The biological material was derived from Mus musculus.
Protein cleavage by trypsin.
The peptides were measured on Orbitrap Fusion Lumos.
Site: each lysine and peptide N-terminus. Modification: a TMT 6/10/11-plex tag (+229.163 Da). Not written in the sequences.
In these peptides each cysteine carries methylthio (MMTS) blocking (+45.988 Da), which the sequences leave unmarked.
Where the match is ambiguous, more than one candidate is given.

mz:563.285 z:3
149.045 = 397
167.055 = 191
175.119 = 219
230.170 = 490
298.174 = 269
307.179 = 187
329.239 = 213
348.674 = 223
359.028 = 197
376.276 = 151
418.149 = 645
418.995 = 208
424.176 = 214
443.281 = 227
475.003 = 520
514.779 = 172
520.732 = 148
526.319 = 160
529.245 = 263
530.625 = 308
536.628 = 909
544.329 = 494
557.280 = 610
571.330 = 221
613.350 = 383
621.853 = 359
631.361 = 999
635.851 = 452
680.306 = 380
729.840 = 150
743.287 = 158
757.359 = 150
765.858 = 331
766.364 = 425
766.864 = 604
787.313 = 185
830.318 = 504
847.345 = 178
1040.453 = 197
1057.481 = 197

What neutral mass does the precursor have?
1686.833 Da, which is the difference m/z − 1.00728 multiplied by 3.

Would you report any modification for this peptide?
Yes. Modification list: phosphorylation on Y11.

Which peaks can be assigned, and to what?
- y(1), 175.119
- y(2), 418.149
- y(6), 847.345
- y(6)^2, 424.176
- y(8), 1057.481
- y(8)^2, 529.245
- y(11)^2, 680.306
- b(1), 329.239
- b(2), 443.281
- b(3), 544.329
- b(4), 631.361
- b(9)^2, 571.330
- b(10)^2, 635.851
- b(11)^2, 757.359
- y(5)-NH3, 743.287
- y(6)-NH3, 830.318
- y(8)-NH3, 1040.453
- y(8)-NH3^2, 520.732
- b(3)-H2O, 526.319
- b(4)-H2O, 613.350
- precursor-H3PO4^3, 530.625
- precursor-H2O^3, 557.280
- internal-SPI, 298.174
- cleaved tag, 230.170

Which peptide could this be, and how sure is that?
VNTSPISGREY[Phospho]R (almost certain, 99%)